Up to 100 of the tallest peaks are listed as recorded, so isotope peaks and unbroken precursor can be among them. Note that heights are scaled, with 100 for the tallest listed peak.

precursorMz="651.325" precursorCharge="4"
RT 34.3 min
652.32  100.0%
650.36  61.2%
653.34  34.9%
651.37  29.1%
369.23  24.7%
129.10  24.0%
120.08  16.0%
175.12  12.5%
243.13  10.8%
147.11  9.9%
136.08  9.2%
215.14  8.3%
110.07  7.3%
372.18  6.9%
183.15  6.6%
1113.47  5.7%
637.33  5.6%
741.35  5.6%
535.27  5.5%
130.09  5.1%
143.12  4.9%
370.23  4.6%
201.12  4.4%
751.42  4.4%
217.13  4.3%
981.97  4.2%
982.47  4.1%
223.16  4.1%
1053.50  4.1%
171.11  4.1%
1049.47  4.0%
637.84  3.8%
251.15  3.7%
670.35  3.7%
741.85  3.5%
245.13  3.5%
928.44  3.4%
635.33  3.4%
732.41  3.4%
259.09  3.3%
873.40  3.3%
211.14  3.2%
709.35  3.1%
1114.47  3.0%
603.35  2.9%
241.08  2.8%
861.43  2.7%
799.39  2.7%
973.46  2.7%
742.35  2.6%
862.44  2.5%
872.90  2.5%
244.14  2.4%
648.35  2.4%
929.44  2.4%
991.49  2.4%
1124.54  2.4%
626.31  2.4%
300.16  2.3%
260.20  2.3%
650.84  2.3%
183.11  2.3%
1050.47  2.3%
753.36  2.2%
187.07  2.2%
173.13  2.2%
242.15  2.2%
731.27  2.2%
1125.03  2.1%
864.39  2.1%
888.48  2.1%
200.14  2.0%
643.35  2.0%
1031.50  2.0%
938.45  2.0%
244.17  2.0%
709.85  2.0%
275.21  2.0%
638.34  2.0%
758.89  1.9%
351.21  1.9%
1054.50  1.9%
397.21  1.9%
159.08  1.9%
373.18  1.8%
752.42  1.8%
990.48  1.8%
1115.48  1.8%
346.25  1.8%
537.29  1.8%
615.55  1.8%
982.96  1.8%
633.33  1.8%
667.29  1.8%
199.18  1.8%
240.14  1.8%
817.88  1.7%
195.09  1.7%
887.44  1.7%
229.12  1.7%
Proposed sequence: SRIPTDEESAAATPGKEDVIAM[Oxidation]AAR (probable, 90%)
Molecular formula: C107H180N32O41S
Theoretical neutral mass: 2601.2704 Da
Matched intensity: 15%
Bond coverage: 9 of 24
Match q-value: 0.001
Precursor neutral mass: 2601.271 Da
Matched peaks: 175.12 y1, 535.27 y5, 648.35 y6, 991.49 y9, 637.33 y12²⁺, 758.89 y15²⁺, 670.35 b6, 799.39 b7, 928.44 b8, 973.46 y9-H2O, 653.34 b6-NH3, 635.33 prec-CH4SO⁴⁺, 626.31 internal PGKEDV, 637.84 y12²⁺ 13C, 638.34 y12²⁺ 13C2, 929.44 b8 13C

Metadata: Digested with trypsin. Precursors were fragmented using HCD.